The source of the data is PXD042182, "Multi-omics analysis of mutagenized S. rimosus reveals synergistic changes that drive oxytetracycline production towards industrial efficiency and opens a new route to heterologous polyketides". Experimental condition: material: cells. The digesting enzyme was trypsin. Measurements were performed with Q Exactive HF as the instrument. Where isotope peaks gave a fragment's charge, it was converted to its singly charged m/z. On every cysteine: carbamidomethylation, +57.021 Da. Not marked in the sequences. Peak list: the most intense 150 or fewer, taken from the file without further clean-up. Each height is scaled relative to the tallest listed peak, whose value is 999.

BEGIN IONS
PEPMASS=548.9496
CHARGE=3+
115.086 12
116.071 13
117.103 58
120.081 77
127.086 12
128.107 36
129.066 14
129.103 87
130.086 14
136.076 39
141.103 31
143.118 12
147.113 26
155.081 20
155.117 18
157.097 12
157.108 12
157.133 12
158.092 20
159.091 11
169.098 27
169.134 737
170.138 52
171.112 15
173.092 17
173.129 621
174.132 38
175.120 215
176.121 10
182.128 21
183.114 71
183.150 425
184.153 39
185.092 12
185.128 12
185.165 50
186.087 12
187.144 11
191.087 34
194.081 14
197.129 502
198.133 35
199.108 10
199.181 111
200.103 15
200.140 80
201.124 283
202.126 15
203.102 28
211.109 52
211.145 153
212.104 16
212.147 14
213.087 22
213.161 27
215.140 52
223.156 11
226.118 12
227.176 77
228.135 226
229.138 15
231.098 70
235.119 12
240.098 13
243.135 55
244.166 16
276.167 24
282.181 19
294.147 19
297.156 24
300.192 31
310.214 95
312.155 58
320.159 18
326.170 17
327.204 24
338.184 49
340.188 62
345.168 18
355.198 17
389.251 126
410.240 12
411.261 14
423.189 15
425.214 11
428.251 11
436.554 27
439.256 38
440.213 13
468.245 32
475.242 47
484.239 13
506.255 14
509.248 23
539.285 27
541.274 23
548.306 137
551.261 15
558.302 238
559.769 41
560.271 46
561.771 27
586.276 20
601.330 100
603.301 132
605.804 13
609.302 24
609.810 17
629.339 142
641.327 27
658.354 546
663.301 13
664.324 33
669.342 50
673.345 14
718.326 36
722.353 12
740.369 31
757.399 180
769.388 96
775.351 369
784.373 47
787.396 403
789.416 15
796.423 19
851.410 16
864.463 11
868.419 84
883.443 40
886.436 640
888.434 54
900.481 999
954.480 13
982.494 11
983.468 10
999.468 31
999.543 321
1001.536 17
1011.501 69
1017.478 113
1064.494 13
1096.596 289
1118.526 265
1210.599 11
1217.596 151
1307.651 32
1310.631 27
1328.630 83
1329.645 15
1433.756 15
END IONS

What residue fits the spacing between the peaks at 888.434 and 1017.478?
The interval measures 129.044 and matches glutamate (E), residue mass 129.043.

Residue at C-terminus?
Arginine (R).

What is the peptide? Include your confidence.
TVVQVTELGDQHYR
Posterior probability: 0.99

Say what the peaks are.
175.120: y1, 338.184: y2, 475.242: y3, 603.301: y4, 718.326: y5, 775.351: y6, 888.434: y7, 1017.478: y8, 1118.526: y9, 559.769: y9++, 1217.596: y10, 609.302: y10++, 201.124: b2, 300.192: b3, 428.251: b4, 1307.651: b12, 157.108: y1-H2O, 158.092: y1-NH3, 586.276: y4-NH3, 999.468: y8-H2O, 1328.630: y11-NH3, 664.324: y11-H2O++, 183.114: b2-H2O, 282.181: b3-H2O, 410.240: b4-H2O, 173.129: a2, 327.204: int. VVQ, 136.076: immonium Y, 174.132: a2 M+1, 176.121: y1 M+1, 202.126: b2 M+1, 560.271: y9++ M+1, 1329.645: y11-NH3 M+1

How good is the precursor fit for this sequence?
The deviation from the calculated m/z of 548.9495 is +0.1 ppm.

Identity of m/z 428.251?
What appears at m/z 428.251 is b4, namely the first 4 residues (TVVQ), charge 1+.

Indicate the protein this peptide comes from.
Secreted protein (SRIMR7_14805, A0ABY3YZE5), residues 263 to 276.

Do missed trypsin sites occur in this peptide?
There are none.